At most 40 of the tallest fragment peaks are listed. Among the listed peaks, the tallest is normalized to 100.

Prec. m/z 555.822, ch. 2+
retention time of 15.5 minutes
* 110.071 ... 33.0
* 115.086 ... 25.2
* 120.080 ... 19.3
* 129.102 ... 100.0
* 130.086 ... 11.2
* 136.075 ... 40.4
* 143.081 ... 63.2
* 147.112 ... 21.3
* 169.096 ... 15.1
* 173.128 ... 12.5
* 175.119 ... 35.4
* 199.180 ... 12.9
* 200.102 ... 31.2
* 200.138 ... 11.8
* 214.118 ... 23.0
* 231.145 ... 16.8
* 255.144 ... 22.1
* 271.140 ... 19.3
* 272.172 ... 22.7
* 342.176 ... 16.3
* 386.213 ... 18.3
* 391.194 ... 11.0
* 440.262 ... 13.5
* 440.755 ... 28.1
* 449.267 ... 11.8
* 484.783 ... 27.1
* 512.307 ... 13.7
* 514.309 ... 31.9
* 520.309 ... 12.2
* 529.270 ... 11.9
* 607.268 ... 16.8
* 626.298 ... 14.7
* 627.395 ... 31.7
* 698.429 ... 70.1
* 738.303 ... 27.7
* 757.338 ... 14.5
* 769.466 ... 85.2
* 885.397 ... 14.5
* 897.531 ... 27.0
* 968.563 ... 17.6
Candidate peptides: {"AAAQAAIKNPR": 0.99}
Mods: none | Calculated monoisotopic mass: 1109.6305 Da | Share of listed intensity explained: 59% | Backbone bonds with an ion: 10 of 10 | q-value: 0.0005 | Termini: one end was not made by the enzyme | Order taken from the database: none
Marked peaks: 175.119: y1, 272.172: y2, 386.213: y3, 514.309: y4, 627.395: y5, 698.429: y6, 769.466: y7, 897.531: y8, 449.267: y8++, 968.563: y9, 484.783: y9++, 520.309: y10++, 143.081: b2, 214.118: b3, 342.176: b4, 255.144: y2-NH3, 440.755: y8-NH3++, 115.086: a2, 200.102: internal-AQ, 271.140: internal-AAQ

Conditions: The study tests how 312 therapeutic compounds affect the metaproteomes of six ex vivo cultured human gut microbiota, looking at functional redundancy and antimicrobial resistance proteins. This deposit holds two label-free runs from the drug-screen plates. Ex vivo fecal microbiota cultured with drugs; proteins trypsin-digested; label-free nanoLC-MS/MS on C18 tip column, 1 h gradient, Orbitrap Exploris 480, DDA top-15 HCD. Conditions of this sample: organism: human gut metagenome; material: feces (ex vivo cultured gut microbiota). Digest: trypsin. Peptides were fragmented with HCD and the spectra were recorded on Orbitrap Exploris 480.